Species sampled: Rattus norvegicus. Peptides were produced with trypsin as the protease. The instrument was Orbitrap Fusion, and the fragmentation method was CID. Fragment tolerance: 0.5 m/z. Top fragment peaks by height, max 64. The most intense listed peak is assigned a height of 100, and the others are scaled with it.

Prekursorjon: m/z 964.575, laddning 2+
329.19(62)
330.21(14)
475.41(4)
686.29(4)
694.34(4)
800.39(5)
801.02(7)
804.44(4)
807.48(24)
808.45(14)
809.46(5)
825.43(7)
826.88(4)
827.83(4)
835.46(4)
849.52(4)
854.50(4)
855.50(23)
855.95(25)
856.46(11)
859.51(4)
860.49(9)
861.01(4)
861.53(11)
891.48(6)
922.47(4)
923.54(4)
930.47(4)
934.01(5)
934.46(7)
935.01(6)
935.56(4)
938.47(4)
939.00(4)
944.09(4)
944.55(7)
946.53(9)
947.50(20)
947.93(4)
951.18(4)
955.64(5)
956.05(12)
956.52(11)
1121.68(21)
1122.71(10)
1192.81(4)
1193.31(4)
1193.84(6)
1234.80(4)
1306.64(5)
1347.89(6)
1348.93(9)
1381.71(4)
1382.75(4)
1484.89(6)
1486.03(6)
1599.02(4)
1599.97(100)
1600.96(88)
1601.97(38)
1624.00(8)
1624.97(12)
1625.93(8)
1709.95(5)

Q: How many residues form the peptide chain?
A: It contains 12 residues.

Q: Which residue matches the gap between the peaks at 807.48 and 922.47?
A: A difference of 114.99 is observed; it matches aspartate (D), residue mass 115.03.

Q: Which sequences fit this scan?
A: [+304.2054]-GIVK[+304.2054]DIIHDPGR
Estimated confidence: 0.99

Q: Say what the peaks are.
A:
* 329.19 = y3
* 475.41 = b2
* 694.34 = y6
* 807.48 = y7
* 808.45 = y7 isotope
* 922.47 = y8
* 955.64 = parent-H2O 2+
* 956.52 = parent-NH3 2+
* 1121.68 = b5
* 1122.71 = b5 isotope
* 1234.80 = b6
* 1347.89 = b7
* 1484.89 = b8
* 1486.03 = b8 isotope
* 1599.97 = b9
* 1600.96 = b9 isotope

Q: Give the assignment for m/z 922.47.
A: Identity of m/z 922.47: y8 - the last 8 residues (DIIHDPGR), charge 1+.